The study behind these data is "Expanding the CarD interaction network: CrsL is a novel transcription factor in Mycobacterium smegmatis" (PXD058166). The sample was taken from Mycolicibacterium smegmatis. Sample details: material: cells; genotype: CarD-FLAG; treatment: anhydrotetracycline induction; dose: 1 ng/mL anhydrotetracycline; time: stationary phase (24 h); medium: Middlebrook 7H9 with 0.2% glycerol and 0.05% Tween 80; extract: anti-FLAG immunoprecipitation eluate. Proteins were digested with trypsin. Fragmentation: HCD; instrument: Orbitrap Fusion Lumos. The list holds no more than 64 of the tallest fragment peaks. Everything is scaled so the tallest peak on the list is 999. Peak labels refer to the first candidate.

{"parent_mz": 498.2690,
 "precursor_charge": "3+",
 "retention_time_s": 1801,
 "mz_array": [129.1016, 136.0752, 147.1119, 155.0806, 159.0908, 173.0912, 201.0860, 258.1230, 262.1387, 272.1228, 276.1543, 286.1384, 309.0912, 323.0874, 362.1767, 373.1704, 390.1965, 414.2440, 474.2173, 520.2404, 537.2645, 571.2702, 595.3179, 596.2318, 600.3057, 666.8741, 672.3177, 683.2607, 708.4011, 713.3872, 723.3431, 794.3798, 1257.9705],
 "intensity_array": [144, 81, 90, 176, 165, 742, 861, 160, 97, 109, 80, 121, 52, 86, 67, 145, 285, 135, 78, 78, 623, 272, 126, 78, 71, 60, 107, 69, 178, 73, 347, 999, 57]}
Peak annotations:
mz,ion
147.1119,y1+ +K
262.1387,y2+ +D
474.2173,y4+ +PD
571.2702,y5+ +P
286.1384,y5++
672.3177,y6+ +T
595.3179,b6+
708.4011,b7+ +I
129.1016,y1-H2O+
Best match: TSHVVAILTPPDDK
Confidence: high
Mods: none
Formula: C66H109N17O22
Calculated mass: 1491.7933 Da
Error: -5.4 ppm
Cleavages seen: 7 of 13
Species: Mycolicibacterium smegmatis
Precursor neutral mass: 1491.785 Da
Residues the ladder does not order: T1-A6, P11-D12